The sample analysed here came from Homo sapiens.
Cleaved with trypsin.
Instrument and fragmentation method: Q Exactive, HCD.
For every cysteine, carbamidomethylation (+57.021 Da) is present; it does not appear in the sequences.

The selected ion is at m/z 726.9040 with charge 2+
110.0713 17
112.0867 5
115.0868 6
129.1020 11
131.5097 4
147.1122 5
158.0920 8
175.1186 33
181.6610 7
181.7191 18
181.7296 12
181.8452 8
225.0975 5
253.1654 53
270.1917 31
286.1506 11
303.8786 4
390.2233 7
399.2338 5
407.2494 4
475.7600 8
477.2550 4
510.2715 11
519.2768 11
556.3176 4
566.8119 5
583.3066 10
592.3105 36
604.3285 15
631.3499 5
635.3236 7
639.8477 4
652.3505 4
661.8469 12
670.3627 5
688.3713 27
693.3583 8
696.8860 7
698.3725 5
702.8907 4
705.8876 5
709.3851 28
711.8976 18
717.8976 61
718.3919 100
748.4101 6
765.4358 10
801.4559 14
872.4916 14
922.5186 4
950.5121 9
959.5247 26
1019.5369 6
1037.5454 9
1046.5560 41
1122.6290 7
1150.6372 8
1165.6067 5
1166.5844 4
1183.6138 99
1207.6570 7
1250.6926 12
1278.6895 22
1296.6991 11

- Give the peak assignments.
  y1 +R (175.1186), y7 (631.3499), y8 +G (688.3713), y9 +L (801.4559), y10 +A (872.4916), y11 +S (959.5247), y12 +S (1046.5560), y13 +H (1183.6138), y13++ (592.3105), y14++ +R (670.3627), b2 +LR (270.1917), b3 +H (407.2494), b6 +SSA (652.3505), b7 +L (765.4358), b10 +GGA (950.5121), b10++ (475.7600), b11 +S (1037.5454), b11++ (519.2768), b12 +L (1150.6372), b13 +G (1207.6570), b13++ (604.3285), b14 +A (1278.6895), b14++ (639.8477), y1-NH3 (158.0920), y3-NH3 (286.1506), y4-NH3 (399.2338), y6-H2O (556.3176), y13-H2O (1165.6067), y13-NH3 (1166.5844), y13-H2O++ (583.3066), y14-NH3++ (661.8469), b2-NH3 (253.1654), b3-NH3 (390.2233), b4-NH3 (477.2550), b6-NH3 (635.3236), b7-NH3 (748.4101), b11-H2O (1019.5369), b11-H2O++ (510.2715), b12-H2O++ (566.8119), a10 (922.5186), a12 (1122.6290), a14 (1250.6926), precursor-H2O++ (717.8976), precursor-NH3++ (718.3919), internal-HS (225.0975), immonium H (110.0713), immonium R-NH3 (112.0867)

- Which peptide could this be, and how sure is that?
  LRHSSALGGASLGAR 99%

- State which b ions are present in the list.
  b2, b3, b6, b7, b10, b11, b12, b13 and b14.

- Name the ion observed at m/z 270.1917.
  It is b2 at m/z 270.1917: the first 2 residues (LR), charge 1+.

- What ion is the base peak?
  The peak at m/z 718.3919 is assigned to precursor-NH3++, which represents the whole peptide after loss of ammonia.

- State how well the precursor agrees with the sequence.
  The theoretical m/z is 726.9051, which gives an error of -1.6 ppm.